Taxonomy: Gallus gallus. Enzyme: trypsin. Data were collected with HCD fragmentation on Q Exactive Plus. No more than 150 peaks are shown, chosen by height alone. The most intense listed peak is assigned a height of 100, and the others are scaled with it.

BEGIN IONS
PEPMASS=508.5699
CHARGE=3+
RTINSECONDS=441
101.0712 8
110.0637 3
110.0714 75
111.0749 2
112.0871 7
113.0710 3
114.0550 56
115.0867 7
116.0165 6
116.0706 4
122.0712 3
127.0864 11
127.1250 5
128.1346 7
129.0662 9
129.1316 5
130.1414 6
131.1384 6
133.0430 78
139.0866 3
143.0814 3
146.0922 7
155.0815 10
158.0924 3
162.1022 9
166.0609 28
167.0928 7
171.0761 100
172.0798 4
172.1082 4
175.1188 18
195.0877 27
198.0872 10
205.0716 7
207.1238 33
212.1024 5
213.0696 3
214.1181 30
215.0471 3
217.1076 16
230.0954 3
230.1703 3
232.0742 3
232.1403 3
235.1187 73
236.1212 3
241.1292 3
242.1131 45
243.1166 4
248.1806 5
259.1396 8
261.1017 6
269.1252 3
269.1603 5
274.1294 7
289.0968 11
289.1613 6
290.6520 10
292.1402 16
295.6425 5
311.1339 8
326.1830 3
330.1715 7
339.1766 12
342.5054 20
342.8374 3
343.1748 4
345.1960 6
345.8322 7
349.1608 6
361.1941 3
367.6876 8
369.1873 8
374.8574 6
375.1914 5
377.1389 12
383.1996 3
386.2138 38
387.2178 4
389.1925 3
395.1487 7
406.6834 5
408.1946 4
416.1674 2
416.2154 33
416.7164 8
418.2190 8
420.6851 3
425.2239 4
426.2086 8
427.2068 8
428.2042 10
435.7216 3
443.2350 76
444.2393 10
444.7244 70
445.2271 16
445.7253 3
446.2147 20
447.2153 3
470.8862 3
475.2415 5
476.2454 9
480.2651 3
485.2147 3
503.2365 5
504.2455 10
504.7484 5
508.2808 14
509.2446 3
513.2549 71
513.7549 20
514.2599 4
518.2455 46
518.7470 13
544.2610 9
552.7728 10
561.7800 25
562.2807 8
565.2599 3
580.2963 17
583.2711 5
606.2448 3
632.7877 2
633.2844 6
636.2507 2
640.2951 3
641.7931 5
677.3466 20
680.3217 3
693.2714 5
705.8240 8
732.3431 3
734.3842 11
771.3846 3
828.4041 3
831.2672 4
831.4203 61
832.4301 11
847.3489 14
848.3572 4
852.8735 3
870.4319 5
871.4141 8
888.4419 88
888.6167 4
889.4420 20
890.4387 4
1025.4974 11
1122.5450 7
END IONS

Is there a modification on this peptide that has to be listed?
Yes. Mods: acetylation on the N-terminus and carbamidomethylation on C4.

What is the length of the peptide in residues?
16 amino acid residues.

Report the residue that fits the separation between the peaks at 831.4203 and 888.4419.
Observed difference: 57.0216. Matching residue: glycine (G). Residue mass: 57.0215.

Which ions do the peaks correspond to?
y1 at 175.12, y2 at 232.14, y3 at 289.16, y4 at 386.21, y5 at 443.24, y6 at 580.30, y6++ at 290.65, y7 at 677.35, y7++ at 339.18, y8++ at 367.69, y9 at 831.42, y9++ at 416.22, y10 at 888.44, y10++ at 444.72, y11 at 1025.50, y11++ at 513.25, y12 at 1122.55, y12++ at 561.78, y13++ at 641.79, y15++ at 705.82, y15+++ at 470.89, b1 at 114.06, b2 at 171.08, b3 at 242.11, b6 at 636.25, b7 at 693.27, b9 at 847.35, y1-NH3 at 158.09, y4-NH3 at 369.19, y5-NH3 at 426.21, y10-NH3 at 871.41, y13-NH3++ at 633.28, a2 at 143.08, a3 at 214.12, int(GA-CO) at 101.07, int(GP-CO) at 127.09, int(GA) at 129.07, int(GP) at 155.08, int(HG-CO) at 167.09, int(HG) at 195.09, int(PH-CO) at 207.12, int(GPG) at 212.10, int(AC(cam)) at 232.07, int(PH) at 235.12, int(GPGG) at 269.13, int(GAC(cam)) at 289.10, int(PHG) at 292.14, int(HGPG) at 349.16, int(PHGP) at 389.19, int(C(cam)PH) at 395.15, int(PHGPG) at 446.21, int(PHGPGG) at 503.24, Imm-H at 110.07, Imm-R-NH3 at 112.09, Imm-C(cam) at 133.04, tag reporter at 127.13, tag reporter at 128.13, tag reporter at 129.13, tag reporter at 130.14, tag reporter at 131.14, Imm-H M+1 at 111.07, b2 M+1 at 172.08, int(PH) M+1 at 236.12, b3 M+1 at 243.12, y4 M+1 at 387.22, y9++ M+1 at 416.72, y5 M+1 at 444.24, y10++ M+1 at 445.23, y10++ M+2 at 445.73, int(PHGPG) M+1 at 447.22, y11++ M+1 at 513.75, y11++ M+2 at 514.26, y12++ M+1 at 562.28, y9 M+1 at 832.43, b9 M+1 at 848.36, y10 M+1 at 889.44, y10 M+2 at 890.44

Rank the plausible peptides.
(ac)-AGAC(cam)PHGPGPHGPGGR, probability 0.99